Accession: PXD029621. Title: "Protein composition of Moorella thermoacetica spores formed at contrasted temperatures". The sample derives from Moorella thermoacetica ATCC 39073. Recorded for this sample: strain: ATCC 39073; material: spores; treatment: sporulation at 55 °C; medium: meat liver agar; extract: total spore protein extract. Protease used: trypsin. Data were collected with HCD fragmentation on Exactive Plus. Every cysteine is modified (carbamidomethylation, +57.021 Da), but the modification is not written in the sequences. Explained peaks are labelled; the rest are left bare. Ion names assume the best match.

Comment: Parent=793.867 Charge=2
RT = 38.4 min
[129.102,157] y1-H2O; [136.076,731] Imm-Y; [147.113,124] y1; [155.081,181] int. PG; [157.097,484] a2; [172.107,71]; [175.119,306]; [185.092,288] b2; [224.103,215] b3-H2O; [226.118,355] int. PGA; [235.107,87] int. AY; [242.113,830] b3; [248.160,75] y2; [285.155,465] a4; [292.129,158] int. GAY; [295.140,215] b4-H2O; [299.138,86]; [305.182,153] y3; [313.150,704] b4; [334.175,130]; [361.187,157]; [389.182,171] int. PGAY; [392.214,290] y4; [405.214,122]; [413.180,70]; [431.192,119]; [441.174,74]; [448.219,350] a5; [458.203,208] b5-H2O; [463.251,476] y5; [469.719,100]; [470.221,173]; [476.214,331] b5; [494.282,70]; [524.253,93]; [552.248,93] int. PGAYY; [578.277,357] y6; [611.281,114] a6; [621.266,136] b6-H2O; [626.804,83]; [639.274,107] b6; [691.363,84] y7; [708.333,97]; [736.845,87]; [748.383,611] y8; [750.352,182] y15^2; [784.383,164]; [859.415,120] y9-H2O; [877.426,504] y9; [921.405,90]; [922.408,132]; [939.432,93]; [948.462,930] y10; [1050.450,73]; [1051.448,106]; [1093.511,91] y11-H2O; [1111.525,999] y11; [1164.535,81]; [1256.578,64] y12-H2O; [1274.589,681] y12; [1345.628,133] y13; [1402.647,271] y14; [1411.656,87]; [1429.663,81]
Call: SPGAYYAEGIDASGTK (confident)
Modified residues: none; Elemental formula: C69H103N17O26; Backbone bonds with an ion: 15 of 15; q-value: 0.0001; Measured neutral mass: 1585.719 Da; Residues whose order the peaks leave open: none